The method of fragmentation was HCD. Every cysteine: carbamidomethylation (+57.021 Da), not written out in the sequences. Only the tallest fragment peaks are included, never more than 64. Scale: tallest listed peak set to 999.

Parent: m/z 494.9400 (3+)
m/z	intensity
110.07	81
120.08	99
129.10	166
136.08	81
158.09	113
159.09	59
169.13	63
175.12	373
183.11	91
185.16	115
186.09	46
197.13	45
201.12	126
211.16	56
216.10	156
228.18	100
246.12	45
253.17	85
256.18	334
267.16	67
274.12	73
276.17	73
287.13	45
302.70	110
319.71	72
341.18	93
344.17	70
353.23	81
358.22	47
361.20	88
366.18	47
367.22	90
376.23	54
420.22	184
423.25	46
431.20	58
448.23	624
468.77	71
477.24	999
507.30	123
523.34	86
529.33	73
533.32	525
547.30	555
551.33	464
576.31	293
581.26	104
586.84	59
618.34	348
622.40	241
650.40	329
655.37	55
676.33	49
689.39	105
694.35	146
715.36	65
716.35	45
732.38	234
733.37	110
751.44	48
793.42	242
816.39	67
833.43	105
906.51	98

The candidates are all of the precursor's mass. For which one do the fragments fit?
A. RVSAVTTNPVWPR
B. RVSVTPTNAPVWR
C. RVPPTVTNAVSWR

Choice C (RVPPTVTNAVSWR).

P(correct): 0.90
Peaks accounted for: 120.08: b2-NH3^2+, 158.09: y1-NH3, 159.09: imm. W, 169.13: internal VP-CO, 175.12: y1, 183.11: internal TV-H2O, 186.09: internal NA, 197.13: internal VP, 201.12: internal TV, 216.10: internal TN, 228.18: a2, 246.12: internal SW-CO, 256.18: b2, 267.16: b5-H2O^2+, 274.12: internal SW, 276.17: b5^2+, 287.13: internal TNA, 344.17: y2-NH3, 353.23: b3, 361.20: y2, 367.22: b7-H2O^2+, 376.23: b7^2+, 431.20: y3-NH3, 448.23: y3, 468.77: b9^2+, 523.34: a5, 533.32: b5-H2O, 547.30: y4, 551.33: b5, 618.34: y5, 622.40: a6, 650.40: b6, 715.36: y6-NH3, 732.38: y6, 751.44: b7, 816.39: y7-NH3, 833.43: y7